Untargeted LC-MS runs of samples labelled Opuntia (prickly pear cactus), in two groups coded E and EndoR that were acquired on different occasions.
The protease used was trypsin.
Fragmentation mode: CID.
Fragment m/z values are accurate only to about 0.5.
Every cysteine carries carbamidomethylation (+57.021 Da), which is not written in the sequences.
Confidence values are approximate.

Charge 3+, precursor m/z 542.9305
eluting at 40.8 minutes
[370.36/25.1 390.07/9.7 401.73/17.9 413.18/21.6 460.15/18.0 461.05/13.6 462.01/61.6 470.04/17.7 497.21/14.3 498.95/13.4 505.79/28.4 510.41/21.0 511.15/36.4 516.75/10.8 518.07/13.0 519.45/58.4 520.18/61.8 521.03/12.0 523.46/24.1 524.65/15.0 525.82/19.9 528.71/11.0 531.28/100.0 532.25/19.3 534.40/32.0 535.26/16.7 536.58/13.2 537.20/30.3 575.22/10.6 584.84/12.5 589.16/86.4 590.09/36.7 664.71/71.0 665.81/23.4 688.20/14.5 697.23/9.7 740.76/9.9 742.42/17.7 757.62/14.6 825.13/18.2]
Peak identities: 401.73 [y7++], 413.18 [b7++], 460.15 [y4], 470.04 [b8++], 520.18 [b9++], 537.20 [parent-H2O+++], 589.16 [y5], 590.09 [y5 iso1], 688.20 [y6], 740.76 [b13++], 825.13 [b7]
Putative IDs:
* VHGWETDNVEEIAK, 90%
Modifications: none; Explained intensity: 31%; Cleavages seen: 5 of 13; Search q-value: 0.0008; Measured neutral mass: 1625.770 Da